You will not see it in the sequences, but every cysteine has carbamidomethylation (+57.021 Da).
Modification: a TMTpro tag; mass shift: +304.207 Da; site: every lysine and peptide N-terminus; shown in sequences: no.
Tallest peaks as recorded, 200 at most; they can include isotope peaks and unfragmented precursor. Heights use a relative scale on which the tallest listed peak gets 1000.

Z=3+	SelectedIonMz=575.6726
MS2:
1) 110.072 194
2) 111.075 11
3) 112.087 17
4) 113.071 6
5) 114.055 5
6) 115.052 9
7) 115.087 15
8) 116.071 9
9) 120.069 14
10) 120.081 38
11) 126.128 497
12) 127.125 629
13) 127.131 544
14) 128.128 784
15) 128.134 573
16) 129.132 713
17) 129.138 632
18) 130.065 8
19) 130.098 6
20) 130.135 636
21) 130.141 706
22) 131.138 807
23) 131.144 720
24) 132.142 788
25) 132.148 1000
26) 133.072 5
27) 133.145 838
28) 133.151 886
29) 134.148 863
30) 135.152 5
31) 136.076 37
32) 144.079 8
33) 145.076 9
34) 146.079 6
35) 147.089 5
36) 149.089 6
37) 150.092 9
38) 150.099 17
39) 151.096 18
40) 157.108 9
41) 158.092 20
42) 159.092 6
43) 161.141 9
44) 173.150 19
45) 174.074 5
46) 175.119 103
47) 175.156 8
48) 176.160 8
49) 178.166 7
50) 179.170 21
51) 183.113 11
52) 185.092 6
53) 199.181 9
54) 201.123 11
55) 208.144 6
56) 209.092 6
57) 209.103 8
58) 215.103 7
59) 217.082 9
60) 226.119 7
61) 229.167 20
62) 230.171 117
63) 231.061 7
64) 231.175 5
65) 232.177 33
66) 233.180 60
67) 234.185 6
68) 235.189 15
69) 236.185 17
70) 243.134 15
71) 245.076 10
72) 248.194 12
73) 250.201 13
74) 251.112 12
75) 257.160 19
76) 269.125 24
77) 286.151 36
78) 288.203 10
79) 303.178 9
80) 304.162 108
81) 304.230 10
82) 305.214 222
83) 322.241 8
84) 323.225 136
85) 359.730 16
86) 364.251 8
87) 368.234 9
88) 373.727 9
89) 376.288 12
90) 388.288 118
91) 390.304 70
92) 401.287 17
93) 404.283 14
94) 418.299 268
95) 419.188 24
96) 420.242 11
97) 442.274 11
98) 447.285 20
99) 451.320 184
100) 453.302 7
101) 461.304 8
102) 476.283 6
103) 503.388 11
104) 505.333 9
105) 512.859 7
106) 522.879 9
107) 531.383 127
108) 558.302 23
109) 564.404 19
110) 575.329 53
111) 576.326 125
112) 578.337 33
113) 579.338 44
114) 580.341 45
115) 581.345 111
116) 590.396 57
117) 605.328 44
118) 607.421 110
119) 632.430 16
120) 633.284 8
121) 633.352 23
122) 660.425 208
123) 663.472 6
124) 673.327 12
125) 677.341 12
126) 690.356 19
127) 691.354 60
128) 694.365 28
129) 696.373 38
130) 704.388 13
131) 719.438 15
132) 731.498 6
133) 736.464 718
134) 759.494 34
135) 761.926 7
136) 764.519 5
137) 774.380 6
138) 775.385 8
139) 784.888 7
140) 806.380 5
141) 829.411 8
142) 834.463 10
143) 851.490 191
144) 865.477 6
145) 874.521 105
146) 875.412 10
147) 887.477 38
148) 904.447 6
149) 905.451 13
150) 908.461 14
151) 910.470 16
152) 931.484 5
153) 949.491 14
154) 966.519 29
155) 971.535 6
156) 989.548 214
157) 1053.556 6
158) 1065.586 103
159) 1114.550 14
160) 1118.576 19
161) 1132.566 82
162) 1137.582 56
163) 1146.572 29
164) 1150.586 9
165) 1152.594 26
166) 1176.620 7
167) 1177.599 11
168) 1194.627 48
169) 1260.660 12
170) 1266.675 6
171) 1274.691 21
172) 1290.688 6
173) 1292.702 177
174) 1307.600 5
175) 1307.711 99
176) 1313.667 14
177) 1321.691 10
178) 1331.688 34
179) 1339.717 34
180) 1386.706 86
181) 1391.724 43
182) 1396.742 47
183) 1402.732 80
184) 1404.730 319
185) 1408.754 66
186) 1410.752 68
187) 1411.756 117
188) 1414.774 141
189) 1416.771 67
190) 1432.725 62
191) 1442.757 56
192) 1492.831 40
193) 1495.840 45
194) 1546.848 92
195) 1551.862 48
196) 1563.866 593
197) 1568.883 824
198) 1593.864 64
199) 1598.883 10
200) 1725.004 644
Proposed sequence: LIEVDDERK
Est. probability: 99%
Other possibilities: nothing close
Elemental formula: C63[13C]14H131N15[15N]4O24; Precursor error: -0.3 ppm; Cleavages seen: 8 of 8; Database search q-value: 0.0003; Protein: 40S ribosomal protein S6 (RPS6, A0A9F2KVU3); Protein's organism: Python bivittatus; Measured neutral mass: 1723.996 Da; Order not fixed by the main ion series: none
Ion assignments: 451.320 y1+, 607.421 y2+, 736.464 y3+, 851.490 y4+, 966.519 y5+, 1065.586 y6+, 1194.627 y7+, 1307.711 y8+, 418.299 b1+, 531.383 b2+, 660.425 b3+, 759.494 b4+, 874.521 b5+, 989.548 b6+, 1274.691 b8+, 590.396 y2-NH3+, 719.438 y3-NH3+, 359.730 y3-H2O++, 834.463 y4-NH3+, 949.491 y5-NH3+, 1176.620 y7-H2O+, 1177.599 y7-NH3+, 1290.688 y8-NH3+, 971.535 b6-H2O+, 390.304 a1+, 503.388 a2+, 632.430 a3+, 731.498 a4+, 1725.004 parent+, 112.087 immonium R-NH3, 305.214 tag ion, 126.128 reporter, 127.125 reporter, 127.131 reporter, 128.128 reporter, 128.134 reporter, 129.132 reporter, 129.138 reporter, 130.135 reporter, 130.141 reporter, 131.138 reporter, 131.144 reporter, 132.142 reporter, 132.148 reporter, 133.145 reporter, 133.151 reporter, 134.148 reporter, 135.152 reporter

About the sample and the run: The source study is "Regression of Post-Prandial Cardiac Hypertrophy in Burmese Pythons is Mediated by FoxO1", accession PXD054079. Sample source (organism): Python bivittatus. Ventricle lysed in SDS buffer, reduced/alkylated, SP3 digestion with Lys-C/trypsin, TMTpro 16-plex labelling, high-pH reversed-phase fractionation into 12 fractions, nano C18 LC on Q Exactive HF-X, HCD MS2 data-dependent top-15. Sample details: material: heart ventricle tissue; mixed: pooled feeding timepoints (TMT multiplex). Proteins were digested with trypsin. Run on Q Exactive HF-X. The peak lists were processed by MaxQuant, which moves fragments of known charge to their 1+ m/z.